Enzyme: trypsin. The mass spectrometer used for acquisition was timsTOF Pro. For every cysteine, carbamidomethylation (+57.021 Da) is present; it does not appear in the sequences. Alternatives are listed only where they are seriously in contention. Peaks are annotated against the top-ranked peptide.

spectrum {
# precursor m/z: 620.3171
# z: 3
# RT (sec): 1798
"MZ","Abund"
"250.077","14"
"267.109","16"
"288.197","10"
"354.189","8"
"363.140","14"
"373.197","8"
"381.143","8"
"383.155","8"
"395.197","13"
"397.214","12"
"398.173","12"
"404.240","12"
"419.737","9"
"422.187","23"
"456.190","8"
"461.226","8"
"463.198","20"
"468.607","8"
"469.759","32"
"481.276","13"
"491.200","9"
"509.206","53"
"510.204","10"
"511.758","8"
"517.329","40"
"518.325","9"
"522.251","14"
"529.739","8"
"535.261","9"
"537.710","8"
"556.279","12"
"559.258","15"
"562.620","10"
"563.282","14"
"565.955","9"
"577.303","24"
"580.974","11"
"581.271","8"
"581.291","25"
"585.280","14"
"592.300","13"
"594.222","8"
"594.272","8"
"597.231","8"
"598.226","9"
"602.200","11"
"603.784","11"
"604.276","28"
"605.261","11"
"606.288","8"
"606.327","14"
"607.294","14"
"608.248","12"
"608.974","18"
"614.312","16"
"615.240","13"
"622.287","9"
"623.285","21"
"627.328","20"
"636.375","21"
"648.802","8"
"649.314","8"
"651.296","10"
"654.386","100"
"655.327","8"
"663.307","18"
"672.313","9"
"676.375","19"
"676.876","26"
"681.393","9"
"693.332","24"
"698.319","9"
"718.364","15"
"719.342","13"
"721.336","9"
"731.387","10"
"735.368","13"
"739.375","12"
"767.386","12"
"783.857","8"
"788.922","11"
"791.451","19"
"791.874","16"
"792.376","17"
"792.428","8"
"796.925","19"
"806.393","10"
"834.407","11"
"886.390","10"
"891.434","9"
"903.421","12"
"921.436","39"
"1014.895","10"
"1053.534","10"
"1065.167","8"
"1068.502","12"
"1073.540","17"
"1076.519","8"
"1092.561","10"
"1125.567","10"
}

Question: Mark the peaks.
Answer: {"267.109": "b2", "363.140": "b3-H2O", "381.143": "b3", "395.197": "b7-NH3^2+", "404.240": "y4", "422.187": "int(FHH)", "461.226": "b8^2+", "469.759": "y8^2+", "491.200": "b4-H2O", "509.206": "b4", "517.329": "y5", "577.303": "y15^3+", "594.272": "b10-H2O^2+", "604.276": "b5-H2O", "605.261": "b5-NH3", "614.312": "p-H2O^3+", "622.287": "b5", "636.375": "y6-H2O", "654.386": "y6", "663.307": "b11-NH3^2+", "719.342": "b12-H2O^2+", "731.387": "y13-NH3^2+", "735.368": "b6", "791.451": "y7", "791.874": "b14-NH3^2+", "792.376": "b14-NH3^2+ isotope", "796.925": "y14^2+", "903.421": "b8-H2O", "921.436": "b8", "1053.534": "y9", "1068.502": "b9"}

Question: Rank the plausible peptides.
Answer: EHNQLLADFHHIGSIK (0.99)